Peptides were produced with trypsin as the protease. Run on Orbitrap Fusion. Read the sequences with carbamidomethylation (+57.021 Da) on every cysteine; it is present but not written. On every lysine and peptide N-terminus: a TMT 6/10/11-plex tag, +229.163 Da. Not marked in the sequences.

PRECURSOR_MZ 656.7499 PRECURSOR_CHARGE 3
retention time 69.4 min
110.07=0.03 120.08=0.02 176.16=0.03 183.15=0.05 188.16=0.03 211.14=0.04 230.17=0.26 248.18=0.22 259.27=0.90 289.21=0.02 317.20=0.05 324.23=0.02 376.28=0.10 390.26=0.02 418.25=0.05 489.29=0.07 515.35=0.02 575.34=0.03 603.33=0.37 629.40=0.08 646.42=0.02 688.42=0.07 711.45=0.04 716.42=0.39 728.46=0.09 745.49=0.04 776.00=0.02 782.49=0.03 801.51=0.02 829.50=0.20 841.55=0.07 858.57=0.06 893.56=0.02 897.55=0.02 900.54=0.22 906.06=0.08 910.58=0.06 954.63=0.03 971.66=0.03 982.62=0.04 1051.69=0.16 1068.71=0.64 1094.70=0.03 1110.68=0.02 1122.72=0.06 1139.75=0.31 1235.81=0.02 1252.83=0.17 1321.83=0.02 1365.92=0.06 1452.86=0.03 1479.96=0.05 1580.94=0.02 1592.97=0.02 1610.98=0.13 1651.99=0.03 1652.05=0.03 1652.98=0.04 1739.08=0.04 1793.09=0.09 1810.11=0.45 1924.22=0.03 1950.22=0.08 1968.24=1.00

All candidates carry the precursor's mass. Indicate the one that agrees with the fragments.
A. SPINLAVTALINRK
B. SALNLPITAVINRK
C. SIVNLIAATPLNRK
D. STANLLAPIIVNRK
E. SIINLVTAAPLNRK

D, peptide STANLLAPIIVNRK. How many b and y ions match? 5 for A, 8 for B, 5 for C, 21 for D and 5 for E.

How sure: 0.99
What each peak is: prec = 1968.24, y7 = 1068.71, b5 = 716.42, b4 = 603.33, y8 = 1139.75, intact tag = 230.17, b7 = 900.54, b6 = 829.50, y9 = 1252.83, y7-NH3 = 1051.69, y1 = 376.28, y4-NH3 = 728.46, y3-NH3 = 629.40, a5 = 688.42, y5-NH3 = 841.55, b3 = 489.29, y10 = 1365.92, y5 = 858.57, y8-NH3 = 1122.72, b2 = 418.25, int(PI-CO) = 183.15, y11 = 1479.96, b1 = 317.20, int(PI) = 211.14, y4 = 745.49, y13 = 1652.05, y6 = 971.66, a4 = 575.34, y6-NH3 = 954.63, int(PII) = 324.23, a1 = 289.21, y9-NH3 = 1235.81, b9 = 1110.68, a2 = 390.26, y3 = 646.42, b13 = 1592.97, a6 = 801.51, y2-NH3 = 515.35, y12^2+ = 776.00